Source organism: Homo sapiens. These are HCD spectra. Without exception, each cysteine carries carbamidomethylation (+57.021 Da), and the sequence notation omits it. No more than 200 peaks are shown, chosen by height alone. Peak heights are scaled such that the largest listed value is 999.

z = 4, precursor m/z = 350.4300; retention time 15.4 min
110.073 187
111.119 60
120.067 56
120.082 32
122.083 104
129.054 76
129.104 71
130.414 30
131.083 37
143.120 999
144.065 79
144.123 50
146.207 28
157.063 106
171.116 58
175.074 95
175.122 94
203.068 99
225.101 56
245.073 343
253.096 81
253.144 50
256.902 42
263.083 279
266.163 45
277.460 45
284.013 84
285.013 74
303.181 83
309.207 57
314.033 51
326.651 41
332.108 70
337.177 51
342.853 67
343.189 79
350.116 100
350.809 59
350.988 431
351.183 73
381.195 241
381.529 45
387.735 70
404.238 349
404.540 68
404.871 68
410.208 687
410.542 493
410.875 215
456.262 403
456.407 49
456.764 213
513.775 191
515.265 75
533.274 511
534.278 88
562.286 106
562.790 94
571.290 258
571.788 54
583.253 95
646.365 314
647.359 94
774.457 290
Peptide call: GLSDDHKIETQR - 0.99
Modifications: none
Ions assigned: y1 = 175.122; y2 = 303.181; y4 = 533.274; y5 = 646.365; y6 = 774.457; y6 2+ = 387.735; y7 2+ = 456.262; y8 2+ = 513.775; y8 3+ = 342.853; y9 2+ = 571.290; y9 3+ = 381.195; y10 3+ = 410.208; b2 = 171.116; y4-H2O = 515.265; y9-H2O 2+ = 562.286; a2 = 143.120; int. SD-CO = 175.074; int. SD = 203.068; int. DH-CO = 225.101; int. DH = 253.096; int. HK = 266.163; immonium H = 110.073; a2 iso1 = 144.123; y8 3+ iso1 = 343.189; y9 3+ iso1 = 381.529; y10 3+ iso1 = 410.542; y10 3+ iso2 = 410.875; y7 2+ iso1 = 456.764; y4 iso1 = 534.278; y9-H2O 2+ iso1 = 562.790; y9 2+ iso1 = 571.788